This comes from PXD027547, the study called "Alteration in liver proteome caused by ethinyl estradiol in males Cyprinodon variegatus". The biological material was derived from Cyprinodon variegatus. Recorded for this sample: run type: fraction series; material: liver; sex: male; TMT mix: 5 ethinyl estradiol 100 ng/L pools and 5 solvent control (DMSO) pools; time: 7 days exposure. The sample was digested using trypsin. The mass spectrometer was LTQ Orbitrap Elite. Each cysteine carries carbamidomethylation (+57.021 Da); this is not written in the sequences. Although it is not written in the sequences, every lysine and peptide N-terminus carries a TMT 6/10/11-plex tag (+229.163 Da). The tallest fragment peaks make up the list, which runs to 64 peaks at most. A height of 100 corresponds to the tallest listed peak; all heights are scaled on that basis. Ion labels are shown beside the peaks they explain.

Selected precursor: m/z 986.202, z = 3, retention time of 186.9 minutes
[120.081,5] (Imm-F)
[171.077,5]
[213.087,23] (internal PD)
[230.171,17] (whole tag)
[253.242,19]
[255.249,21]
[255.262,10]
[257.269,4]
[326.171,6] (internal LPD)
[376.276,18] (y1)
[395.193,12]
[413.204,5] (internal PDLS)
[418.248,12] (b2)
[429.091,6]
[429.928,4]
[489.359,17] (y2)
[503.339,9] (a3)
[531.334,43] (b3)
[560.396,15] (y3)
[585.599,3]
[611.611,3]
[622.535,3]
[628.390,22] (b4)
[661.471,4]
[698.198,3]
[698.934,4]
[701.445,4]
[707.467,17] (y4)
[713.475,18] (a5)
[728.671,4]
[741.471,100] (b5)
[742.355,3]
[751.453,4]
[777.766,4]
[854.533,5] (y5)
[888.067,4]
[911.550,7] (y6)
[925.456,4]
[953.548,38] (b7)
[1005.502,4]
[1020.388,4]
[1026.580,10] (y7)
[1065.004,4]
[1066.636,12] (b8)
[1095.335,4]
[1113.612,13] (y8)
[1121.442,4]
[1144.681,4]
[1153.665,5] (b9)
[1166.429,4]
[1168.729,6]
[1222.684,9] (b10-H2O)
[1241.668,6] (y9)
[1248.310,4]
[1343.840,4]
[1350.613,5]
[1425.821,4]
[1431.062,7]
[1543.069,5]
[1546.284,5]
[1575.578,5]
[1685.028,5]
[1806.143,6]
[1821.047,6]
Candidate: TSLPLPDLSSVSTSTQSDGFFALK (confidence 99%)
Formula: C127[13C]8H216N28[15N]2O43
Intensity explained: 66%
Bonds covered: 16 of 23
Neutral mass: 2955.584 Da
Order not fixed by the main ion series: T1-S2, P6-D7, S10-T15